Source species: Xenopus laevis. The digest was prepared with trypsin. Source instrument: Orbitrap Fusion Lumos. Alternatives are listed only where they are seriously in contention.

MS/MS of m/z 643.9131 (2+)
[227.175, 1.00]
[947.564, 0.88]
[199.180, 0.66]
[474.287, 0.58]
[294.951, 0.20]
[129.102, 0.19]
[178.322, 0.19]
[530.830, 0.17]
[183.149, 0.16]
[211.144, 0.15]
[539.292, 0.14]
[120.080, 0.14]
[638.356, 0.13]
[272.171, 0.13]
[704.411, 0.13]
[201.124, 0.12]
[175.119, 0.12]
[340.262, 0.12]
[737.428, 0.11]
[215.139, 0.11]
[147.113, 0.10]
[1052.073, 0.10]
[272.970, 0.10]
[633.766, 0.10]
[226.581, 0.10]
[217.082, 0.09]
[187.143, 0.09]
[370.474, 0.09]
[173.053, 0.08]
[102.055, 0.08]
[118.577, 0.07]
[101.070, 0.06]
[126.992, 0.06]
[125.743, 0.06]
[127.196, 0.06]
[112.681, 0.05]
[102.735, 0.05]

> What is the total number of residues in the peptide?
It contains 12 residues.

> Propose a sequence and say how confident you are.
LIIPLVVHSAPK [0.99]

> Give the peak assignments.
147.113 is y1, 539.292 is y5, 638.356 is y6, 737.428 is y7, 947.564 is y9, 474.287 is y9++, 530.830 is y10++, 227.175 is b2, 340.262 is b3, 129.102 is y1-H2O, 199.180 is a2, 183.149 is int(IP-CO), 211.144 is int(IP)

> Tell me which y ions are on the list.
y1, y5, y6, y7, y9 and y10.

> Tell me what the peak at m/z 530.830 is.
m/z 530.830 represents y10++, namely the last 10 residues (IPLVVHSAPK), charge 2+.

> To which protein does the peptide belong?
Replication timing regulatory factor 1 S homeolog (rif1.S, I6N3H5), residues 189 to 200.